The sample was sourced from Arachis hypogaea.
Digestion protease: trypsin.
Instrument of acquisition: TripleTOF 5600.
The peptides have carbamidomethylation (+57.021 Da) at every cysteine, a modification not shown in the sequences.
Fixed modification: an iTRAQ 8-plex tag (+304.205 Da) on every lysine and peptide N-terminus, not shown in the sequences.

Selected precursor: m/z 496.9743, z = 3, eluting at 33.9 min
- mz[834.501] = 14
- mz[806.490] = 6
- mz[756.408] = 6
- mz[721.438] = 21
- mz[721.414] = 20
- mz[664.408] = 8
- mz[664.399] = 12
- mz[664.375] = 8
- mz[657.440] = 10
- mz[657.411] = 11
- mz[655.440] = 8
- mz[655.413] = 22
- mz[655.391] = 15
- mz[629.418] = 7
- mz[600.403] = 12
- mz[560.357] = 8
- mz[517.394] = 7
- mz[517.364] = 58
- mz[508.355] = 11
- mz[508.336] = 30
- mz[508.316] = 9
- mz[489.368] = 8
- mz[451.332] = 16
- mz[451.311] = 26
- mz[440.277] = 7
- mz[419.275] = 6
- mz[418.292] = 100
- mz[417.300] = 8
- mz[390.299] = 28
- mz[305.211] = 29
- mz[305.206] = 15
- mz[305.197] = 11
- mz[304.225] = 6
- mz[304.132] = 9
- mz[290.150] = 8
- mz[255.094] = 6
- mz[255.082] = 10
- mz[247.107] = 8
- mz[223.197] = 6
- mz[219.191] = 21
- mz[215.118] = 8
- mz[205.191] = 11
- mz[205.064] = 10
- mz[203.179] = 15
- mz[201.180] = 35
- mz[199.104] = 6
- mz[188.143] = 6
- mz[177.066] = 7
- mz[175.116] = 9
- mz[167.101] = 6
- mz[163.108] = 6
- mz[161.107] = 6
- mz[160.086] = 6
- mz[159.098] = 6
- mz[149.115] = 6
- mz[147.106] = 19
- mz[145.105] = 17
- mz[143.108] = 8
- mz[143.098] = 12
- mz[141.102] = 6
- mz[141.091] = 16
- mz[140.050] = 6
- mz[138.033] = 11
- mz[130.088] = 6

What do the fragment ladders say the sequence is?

The precursor, m/z 496.9743 with charge state 3+, has neutral mass 1487.901 Da.

The y ladder begins at 19.018 (water plus a proton) and is read from the C-terminus:
y1 451.311: +432.293 = K(+304.21)
y2 508.336: +57.025 = G
y3 655.413: +147.077 = F
Interval from the last y ion to the full peptide (MH+): 833.50 = a gap, not read here

The b ladder begins at 1.007 (a proton) and is read from the N-terminus:
b1 418.292: +417.285 = L/I with the terminal +304.21
b2 517.364: +99.072 = V
b3 664.399: +147.035 = M(+15.99)
b4 721.414: +57.015 = G
b5 834.501: +113.087 = L/I
From the final b ion to the full peptide (MH+, water subtracted): 636.40 = a gap, not read here

For the matched peptide, IVM(+15.99)GLFGK, the calculated mass is 1487.900 Da. The masses do not tell L from I, so that choice is not read from the ladders.

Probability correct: 0.99
Ion assignments: 304.132 -> internal-VM(+15.99)G, 305.211 -> whole tag, 390.299 -> a1, 418.292 -> b1, 451.311 -> y1, 489.368 -> a2, 508.336 -> y2, 517.364 -> b2, 655.413 -> y3, 664.399 -> b3, 721.414 -> b4, 834.501 -> b5